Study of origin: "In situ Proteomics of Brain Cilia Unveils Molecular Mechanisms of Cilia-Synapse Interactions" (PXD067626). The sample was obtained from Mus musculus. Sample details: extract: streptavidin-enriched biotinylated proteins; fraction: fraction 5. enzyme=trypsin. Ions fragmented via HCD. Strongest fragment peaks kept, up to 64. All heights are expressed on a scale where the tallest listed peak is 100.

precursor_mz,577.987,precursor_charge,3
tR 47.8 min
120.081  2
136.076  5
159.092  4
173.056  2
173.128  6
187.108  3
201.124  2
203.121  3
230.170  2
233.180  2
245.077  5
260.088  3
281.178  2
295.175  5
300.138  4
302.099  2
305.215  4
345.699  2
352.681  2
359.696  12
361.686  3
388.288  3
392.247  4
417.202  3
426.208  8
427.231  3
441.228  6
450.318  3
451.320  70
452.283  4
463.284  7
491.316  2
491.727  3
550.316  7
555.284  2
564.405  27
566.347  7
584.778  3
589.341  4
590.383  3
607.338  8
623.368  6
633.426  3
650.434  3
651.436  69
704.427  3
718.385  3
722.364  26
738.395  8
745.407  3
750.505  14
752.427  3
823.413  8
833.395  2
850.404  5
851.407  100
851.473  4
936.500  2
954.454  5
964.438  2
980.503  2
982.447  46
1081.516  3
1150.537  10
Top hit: [TMTpro]-SASGDEMVSLK[TMTpro] [confident]
Modifications: a TMTpro tag on the N-terminus and a TMTpro tag on K11
Formula: C61[13C]14H128N14[15N]4O25S
Intensity explained: 75%
Protein: Heat shock protein HSP 90-alpha (Hsp90aa1, P07901)
Protein positions: 469-479
Species: Mus musculus
Measured neutral mass: 1730.939 Da
Termini: one end was not made by the enzyme
Marked peaks:
120.081  2 [n/a]
136.076  5 [n/a]
159.092  4 [n/a]
173.056  2 [int. GD]
173.128  6 [int. SL-CO]
187.108  3 [int. VS]
201.124  2 [int. SL]
203.121  3 [n/a]
230.170  2 [n/a]
233.180  2 [n/a]
245.077  5 [int. DE]
260.088  3 [int. SGD]
281.178  2 [n/a]
295.175  5 [n/a]
300.138  4 [n/a]
302.099  2 [int. GDE]
305.215  4 [intact tag]
345.699  2 [n/a]
352.681  2 [n/a]
359.696  12 [n/a]
361.686  3 [n/a]
388.288  3 [n/a]
392.247  4 [b1]
417.202  3 [n/a]
426.208  8 [n/a]
427.231  3 [n/a]
441.228  6 [n/a]
450.318  3 [n/a]
451.320  70 [y1]
452.283  4 [n/a]
463.284  7 [b2]
491.316  2 [n/a]
491.727  3 [n/a]
550.316  7 [b3]
555.284  2 [n/a]
564.405  27 [y2]
566.347  7 [n/a]
584.778  3 [n/a]
589.341  4 [n/a]
590.383  3 [n/a]
607.338  8 [b4]
623.368  6 [n/a]
633.426  3 [y3-H2O]
650.434  3 [n/a]
651.436  69 [y3]
704.427  3 [n/a]
718.385  3 [n/a]
722.364  26 [b5]
738.395  8 [n/a]
745.407  3 [n/a]
750.505  14 [y4]
752.427  3 [n/a]
823.413  8 [a6]
833.395  2 [b6-H2O]
850.404  5 [n/a]
851.407  100 [b6]
851.473  4 [n/a]
936.500  2 [n/a]
954.454  5 [a7]
964.438  2 [b7-H2O]
980.503  2 [n/a]
982.447  46 [b7]
1081.516  3 [b8]
1150.537  10 [b9-H2O]